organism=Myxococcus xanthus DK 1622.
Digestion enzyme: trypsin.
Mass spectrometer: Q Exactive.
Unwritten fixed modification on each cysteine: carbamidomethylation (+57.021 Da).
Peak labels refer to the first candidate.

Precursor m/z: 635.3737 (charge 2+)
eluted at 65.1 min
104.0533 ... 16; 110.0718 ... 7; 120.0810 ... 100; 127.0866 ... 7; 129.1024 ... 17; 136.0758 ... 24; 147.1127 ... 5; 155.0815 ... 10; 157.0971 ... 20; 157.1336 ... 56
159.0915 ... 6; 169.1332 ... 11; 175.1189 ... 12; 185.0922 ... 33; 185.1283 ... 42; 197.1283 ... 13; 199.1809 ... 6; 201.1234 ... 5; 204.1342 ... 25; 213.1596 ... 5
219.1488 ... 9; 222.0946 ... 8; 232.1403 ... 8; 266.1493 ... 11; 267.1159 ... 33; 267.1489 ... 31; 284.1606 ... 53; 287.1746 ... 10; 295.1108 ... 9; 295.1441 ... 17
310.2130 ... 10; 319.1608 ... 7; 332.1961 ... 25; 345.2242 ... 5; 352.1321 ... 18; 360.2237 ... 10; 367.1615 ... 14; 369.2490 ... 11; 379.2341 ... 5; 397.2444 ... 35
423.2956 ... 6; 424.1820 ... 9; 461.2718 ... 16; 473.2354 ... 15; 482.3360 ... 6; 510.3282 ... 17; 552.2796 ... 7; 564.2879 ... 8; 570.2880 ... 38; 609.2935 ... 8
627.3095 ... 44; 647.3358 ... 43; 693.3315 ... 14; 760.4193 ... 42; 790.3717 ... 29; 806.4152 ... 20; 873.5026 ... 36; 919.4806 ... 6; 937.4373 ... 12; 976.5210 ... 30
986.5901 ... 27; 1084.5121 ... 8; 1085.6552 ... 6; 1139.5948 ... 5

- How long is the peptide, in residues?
  It contains 13 residues.

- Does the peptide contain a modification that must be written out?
  No.

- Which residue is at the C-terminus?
  K, lysine.

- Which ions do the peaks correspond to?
  * 284.1606 = b3
* 647.3358 = y7
* 760.4193 = y8
* 873.5026 = y9
* 397.2444 = b4
* 185.0922 = b2
* 986.5901 = y10
* 204.1342 = y2
* 157.0971 = a2
* 510.3282 = b5
* 129.1024 = y1-H2O
* 461.2718 = y5
* 369.2490 = a4
* 266.1493 = b3-H2O
* 310.2130 = internal PVL
* 360.2237 = y4
* 1085.6552 = y11
* 423.2956 = internal PVLL
* 482.3360 = a5
* 147.1127 = y1
* 379.2341 = b4-H2O

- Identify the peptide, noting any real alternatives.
  - SPVLLLGETGVGK [confident]
Another precursor seems to contribute: MYGLLENQFR (2+), giving y1 175.1189, b2 295.1108, b3 352.1321, y4 564.2879, y5 693.3315, y6 806.4152, y8 976.5210